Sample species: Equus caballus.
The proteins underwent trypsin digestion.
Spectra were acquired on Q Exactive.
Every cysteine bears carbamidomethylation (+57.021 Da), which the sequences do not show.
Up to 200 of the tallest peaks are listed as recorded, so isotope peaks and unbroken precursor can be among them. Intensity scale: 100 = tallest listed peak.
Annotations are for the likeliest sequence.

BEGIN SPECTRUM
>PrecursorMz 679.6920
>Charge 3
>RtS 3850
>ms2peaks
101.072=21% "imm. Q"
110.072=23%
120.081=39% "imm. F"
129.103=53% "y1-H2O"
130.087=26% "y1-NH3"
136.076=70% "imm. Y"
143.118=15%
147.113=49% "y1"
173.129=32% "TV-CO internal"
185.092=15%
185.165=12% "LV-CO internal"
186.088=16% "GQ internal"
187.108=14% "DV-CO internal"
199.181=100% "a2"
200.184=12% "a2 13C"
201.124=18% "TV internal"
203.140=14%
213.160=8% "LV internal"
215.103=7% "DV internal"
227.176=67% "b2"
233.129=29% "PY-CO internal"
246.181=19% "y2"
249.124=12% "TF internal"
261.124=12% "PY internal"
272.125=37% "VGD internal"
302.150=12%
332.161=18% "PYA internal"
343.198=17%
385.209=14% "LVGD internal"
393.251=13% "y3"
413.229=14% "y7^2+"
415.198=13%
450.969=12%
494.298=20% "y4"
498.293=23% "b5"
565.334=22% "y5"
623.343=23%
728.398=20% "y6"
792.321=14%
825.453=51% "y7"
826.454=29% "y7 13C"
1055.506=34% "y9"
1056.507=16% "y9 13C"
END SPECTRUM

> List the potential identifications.
ILVGDVGQTVDDPYATFVK (confidence 99%)

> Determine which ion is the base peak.
The peak at m/z 199.181 is assigned to a2, which represents the first 2 residues (IL), charge 1+, minus CO.

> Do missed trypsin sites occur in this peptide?
Count: 0.

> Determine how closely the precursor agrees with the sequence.
The expected m/z is 679.6895, making the error +3.7 ppm.

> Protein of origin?
Cofilin 1 (CFL1, F7DXG8), residues 85 to 103.